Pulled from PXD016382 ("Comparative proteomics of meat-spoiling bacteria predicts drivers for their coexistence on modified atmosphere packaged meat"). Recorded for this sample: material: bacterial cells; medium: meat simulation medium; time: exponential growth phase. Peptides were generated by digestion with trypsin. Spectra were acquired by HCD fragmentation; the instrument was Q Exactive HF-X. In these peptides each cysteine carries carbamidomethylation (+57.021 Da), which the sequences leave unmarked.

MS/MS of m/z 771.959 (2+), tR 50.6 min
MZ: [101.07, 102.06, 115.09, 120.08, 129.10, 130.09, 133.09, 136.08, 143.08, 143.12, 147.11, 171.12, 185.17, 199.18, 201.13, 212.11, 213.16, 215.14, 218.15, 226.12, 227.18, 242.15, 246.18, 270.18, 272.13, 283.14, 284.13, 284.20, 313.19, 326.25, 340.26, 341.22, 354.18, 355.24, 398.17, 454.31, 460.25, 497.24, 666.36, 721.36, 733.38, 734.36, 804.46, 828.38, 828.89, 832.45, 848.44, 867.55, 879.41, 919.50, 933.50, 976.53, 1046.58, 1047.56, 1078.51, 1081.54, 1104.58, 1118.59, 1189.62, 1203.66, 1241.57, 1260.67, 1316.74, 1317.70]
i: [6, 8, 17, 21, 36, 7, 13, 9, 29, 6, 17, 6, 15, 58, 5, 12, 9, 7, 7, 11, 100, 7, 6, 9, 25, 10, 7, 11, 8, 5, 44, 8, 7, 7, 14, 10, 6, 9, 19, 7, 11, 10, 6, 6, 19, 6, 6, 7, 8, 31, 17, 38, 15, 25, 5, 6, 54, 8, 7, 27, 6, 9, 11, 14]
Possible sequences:
1) IIIVGAGPGVGYEVAK, probability 99%
Chemical formula: C72H119N17O20; Bonds covered: 9 of 15; From protein: SDR family oxidoreductase (MX635_09390, A0AAW8RB38); Protein positions: 5-20; Protein's organism: Carnobacterium divergens
What each peak is: 102.06 -> imm E | 129.10 -> y1-H2O | 130.09 -> y1-NH3 | 136.08 -> imm Y | 143.12 -> VA-CO internal | 147.11 -> y1 | 171.12 -> VA internal | 185.17 -> IV-CO internal | 199.18 -> a2 | 201.13 -> y2-NH3 | 213.16 -> IV internal | 218.15 -> y2 | 226.12 -> AGP internal | 227.18 -> b2 | 270.18 -> IVG internal | 326.25 -> IIV internal | 340.26 -> b3 | 341.22 -> IVGA internal | 460.25 -> y9++ | 666.36 -> y6 | 919.50 -> y9 | 976.53 -> y10 | 1047.56 -> y11 | 1104.58 -> y12 | 1203.66 -> y13 | 1316.74 -> y14
Further peaks fit a co-eluting peptide: NPADVLTVGDSVEVK [z=2] - 212.11 -> b2 | 246.18 -> y2 | 283.14 -> b3 | 398.17 -> b4 | 497.24 -> b5 | 733.38 -> y7 | 832.45 -> y8 | 933.50 -> y9 | 1046.58 -> y10